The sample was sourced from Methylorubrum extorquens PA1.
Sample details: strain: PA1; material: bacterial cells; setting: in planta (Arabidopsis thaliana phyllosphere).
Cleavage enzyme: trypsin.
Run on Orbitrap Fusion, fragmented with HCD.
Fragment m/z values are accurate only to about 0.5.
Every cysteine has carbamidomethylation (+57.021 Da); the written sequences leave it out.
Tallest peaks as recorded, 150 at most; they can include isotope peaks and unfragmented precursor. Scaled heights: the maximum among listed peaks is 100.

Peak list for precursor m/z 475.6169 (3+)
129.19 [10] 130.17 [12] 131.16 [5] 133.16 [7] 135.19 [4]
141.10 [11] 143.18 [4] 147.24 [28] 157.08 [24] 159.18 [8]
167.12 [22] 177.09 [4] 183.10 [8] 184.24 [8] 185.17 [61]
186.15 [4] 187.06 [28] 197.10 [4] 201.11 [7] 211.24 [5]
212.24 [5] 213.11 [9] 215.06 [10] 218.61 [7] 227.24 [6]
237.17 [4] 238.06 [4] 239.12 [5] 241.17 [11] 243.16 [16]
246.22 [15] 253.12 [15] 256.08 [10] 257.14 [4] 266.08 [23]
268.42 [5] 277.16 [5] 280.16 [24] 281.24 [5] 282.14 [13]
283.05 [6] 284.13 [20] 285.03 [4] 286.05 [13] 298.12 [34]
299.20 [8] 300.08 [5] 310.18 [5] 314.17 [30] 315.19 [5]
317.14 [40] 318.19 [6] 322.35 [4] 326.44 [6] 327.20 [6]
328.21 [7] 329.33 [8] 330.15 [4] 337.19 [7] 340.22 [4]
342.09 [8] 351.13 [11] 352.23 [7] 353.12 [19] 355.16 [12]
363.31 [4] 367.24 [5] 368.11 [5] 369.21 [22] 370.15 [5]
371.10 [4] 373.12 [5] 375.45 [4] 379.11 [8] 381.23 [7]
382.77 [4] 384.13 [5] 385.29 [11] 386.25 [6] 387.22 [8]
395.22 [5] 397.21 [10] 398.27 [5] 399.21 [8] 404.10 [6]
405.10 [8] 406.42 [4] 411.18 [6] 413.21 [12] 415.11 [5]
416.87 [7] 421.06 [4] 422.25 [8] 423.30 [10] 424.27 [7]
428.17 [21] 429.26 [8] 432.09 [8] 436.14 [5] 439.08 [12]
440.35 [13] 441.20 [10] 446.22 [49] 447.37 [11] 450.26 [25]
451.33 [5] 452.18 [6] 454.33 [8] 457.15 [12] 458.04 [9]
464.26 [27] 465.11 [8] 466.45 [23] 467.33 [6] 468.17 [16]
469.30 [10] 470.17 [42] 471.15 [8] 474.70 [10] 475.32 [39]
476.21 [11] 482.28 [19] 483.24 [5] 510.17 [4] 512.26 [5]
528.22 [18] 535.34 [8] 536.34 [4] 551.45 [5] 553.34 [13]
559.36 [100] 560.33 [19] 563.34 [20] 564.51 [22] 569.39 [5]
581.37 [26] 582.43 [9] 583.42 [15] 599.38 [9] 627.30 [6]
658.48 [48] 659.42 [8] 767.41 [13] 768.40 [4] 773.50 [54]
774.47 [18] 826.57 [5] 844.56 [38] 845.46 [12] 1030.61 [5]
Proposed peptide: LALPSVADVIEAVK, probability 99%
Elemental formula: C65H113N15O20; Monoisotopic mass: 1423.8286 Da; Error: +0.2 ppm; Bonds covered: 12 of 13; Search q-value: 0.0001; Residues the ladder does not order: L1-A2
Peak identities:
* 147.24 = y_1 +K
* 246.22 = y_2 +V
* 317.14 = y_3 +A
* 446.22 = y_4 +E
* 559.36 = y_5 +I
* 658.48 = y_6 +V
* 773.50 = y_7 +D
* 844.56 = y_8 +A
* 1030.61 = y_10 +SV
* 564.51 = y_11++ +P
* 185.17 = b_2 +LA
* 298.12 = b_3 +L
* 395.22 = b_4 +P
* 482.28 = b_5 +S
* 581.37 = b_6 +V
* 767.41 = b_8 +AD
* 167.12 = b_2-H2O
* 563.34 = b_6-H2O
* 157.08 = a_2
* 280.16 = b_3-H2O or y_5++
* 447.37 = y_4 isotope
* 483.24 = b_5 isotope
* 560.33 = y_5 isotope
* 582.43 = b_6 isotope
* 659.42 = y_6 isotope
* 768.40 = b_8 isotope
* 774.47 = y_7 isotope
* 845.46 = y_8 isotope